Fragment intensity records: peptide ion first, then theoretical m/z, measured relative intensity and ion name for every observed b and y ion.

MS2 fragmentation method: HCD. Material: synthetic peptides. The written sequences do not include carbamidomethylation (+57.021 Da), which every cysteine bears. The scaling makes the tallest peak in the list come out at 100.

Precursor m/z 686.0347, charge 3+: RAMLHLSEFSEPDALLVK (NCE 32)
147.113 26 y1
246.181 23 y2
305.168 100 b5++
359.186 6 b3
359.265 14 y3
361.710 32 b6++
378.237 11 y7++
405.226 54 b7++
469.747 62 b8++
472.270 67 b4
472.349 8 y4
543.282 22 b9++
543.386 16 y5
586.798 16 b10++
609.329 88 b5
651.319 38 b11++
658.413 4 y6
699.845 3 b12++
722.413 20 b6
755.466 61 y7
757.359 35 b13++
792.877 41 b14++
809.445 5 b7
849.419 11 b15++
884.509 10 y8
905.961 3 b16++
914.979 1 y16++
938.488 13 b8
971.541 27 y9
1085.556 5 b9
1118.609 20 y10
1172.588 3 b10
1247.652 8 y11
1301.631 13 b11
1334.684 17 y12
1447.768 3 y13

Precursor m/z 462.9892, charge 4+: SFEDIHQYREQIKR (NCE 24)
175.119 2 y1
235.108 12 b2
419.899 7 y9+++
457.593 21 y10+++
495.936 13 y11+++
496.785 4 y7++
538.950 100 y12+++
560.815 7 y8++
587.973 20 y13+++
629.344 5 y9++
685.886 1 y10++
743.400 2 y11++

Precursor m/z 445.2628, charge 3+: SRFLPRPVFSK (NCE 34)
147.113 47 y1
234.145 31 y2
244.140 16 b2
289.171 2 y5++
301.176 2 b5++
379.227 51 b6++
381.213 16 y3
391.209 18 b3
415.748 7 y7++
427.753 16 b7++
472.290 2 y8++
477.288 100 b8++
480.282 2 y4
504.293 42 b4
545.824 9 y9++
550.822 87 b9++
577.334 16 y5
594.338 84 b10++
601.346 2 b5
830.488 16 y7
953.568 4 b8

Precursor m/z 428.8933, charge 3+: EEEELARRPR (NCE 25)
175.119 3 y1
214.640 2 y3++
259.092 13 b2
272.172 3 y2
292.691 1 y4++
328.209 7 y5++
384.751 22 y6++
388.135 1 b3
449.272 30 y7++
507.254 1 b8++
513.794 100 y8++
555.781 3 b9++
578.315 31 y9++

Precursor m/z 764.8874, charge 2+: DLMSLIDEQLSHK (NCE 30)
147.113 5 y1
229.118 82 b2
284.172 15 y2
360.159 29 b3
371.204 25 y3
447.191 28 b4
484.288 13 y4
485.254 5 y8++
541.796 8 y9++
560.275 16 b5
585.312 26 y10++
612.346 10 y5
650.832 35 y11++
673.359 6 b6
707.374 3 y12++
741.389 24 y6
856.416 86 y7
969.500 100 y8
1045.487 2 b9
1082.584 37 y9
1169.616 68 y10
1300.657 18 y11

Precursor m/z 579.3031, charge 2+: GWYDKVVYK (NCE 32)
147.113 38 y1
244.108 100 b2
310.176 40 y2
318.708 1 y5++
409.245 21 y3
457.753 38 y7++
508.313 14 y4
522.198 5 b4
550.792 12 y8++
636.408 21 y5
650.293 4 b5
749.362 19 b6
751.435 36 y6
848.430 18 b7
914.498 77 y7
1011.493 5 b8

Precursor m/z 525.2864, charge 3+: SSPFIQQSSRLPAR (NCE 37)
175.071 8 b2
175.119 16 y1
343.209 8 y3
393.733 2 y7++
456.293 4 y4
457.762 8 y8++
521.791 36 y9++
578.333 88 y10++
651.867 100 y11++
700.394 42 y12++
786.458 1 y7